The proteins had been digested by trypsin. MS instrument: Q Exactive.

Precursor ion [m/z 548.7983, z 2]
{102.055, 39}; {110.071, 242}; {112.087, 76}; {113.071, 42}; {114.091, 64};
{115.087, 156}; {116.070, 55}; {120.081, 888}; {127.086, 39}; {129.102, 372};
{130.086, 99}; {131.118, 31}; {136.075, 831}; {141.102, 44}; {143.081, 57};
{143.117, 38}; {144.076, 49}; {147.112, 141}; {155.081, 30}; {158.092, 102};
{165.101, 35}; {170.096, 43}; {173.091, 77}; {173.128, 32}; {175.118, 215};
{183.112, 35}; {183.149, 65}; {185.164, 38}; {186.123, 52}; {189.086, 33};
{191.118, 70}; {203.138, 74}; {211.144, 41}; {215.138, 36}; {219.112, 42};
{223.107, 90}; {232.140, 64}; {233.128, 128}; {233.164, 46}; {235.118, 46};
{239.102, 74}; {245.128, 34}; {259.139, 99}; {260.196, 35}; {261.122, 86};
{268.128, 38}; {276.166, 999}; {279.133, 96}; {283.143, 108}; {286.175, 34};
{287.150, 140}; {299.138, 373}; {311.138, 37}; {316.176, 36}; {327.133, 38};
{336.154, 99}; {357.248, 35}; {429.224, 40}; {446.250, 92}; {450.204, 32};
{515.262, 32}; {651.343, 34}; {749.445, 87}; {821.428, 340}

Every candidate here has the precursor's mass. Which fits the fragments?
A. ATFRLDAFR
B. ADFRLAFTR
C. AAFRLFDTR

Answer: C

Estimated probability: 90%
Ions assigned: 175.118: y1 | 276.166: y2 | 651.343: y5 | 143.081: b2 | 446.250: b4 | 821.428: b7 | 158.092: y1-NH3 | 259.139: y2-NH3 | 261.122: y4-NH3++ | 429.224: b4-NH3 | 115.087: a2 | 191.118: internal AF-CO | 219.112: internal AF | 112.087: immonium R-NH3 | 120.081: immonium F